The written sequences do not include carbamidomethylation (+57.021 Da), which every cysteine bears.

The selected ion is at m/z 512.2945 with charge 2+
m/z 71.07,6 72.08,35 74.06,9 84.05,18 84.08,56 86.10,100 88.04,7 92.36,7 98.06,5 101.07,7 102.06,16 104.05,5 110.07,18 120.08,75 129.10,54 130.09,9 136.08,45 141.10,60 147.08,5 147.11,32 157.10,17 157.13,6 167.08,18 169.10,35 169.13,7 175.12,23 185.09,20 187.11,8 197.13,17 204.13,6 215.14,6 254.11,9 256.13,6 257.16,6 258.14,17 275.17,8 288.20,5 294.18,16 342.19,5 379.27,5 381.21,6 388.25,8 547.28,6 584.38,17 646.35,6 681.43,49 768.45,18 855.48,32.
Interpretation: APSSPPVIQK, high, 99%
Calculated mass: 1022.5760 Da
Mass error: -1.6 ppm
Intensity explained: 69%
Protein: RRM domain-containing protein (LOC100799014, I1JQ98)
Residues: 288-297
Taxon: Glycine max
Peak annotations:
72.08  immonium V
84.05  immonium Q-NH3
84.08  immonium K-NH3
86.10  immonium L/I
101.07  immonium Q
129.10  y1-H2O
130.09  y1-NH3
141.10  a2
147.11  y1
157.10  PS-CO internal
167.08  PS-H2O internal
169.10  b2
169.13  PV-CO internal
185.09  PS internal
197.13  PV internal
256.13  b3
258.14  y2-NH3
275.17  y2
294.18  PPV internal
381.21  SPPV internal
388.25  y3
584.38  y5
681.43  y6
768.45  y7
855.48  y8

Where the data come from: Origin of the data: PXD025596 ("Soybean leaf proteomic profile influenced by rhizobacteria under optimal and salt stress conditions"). Material from Glycine max was analysed. Proteins were cut into peptides with trypsin. Run on Q Exactive HF.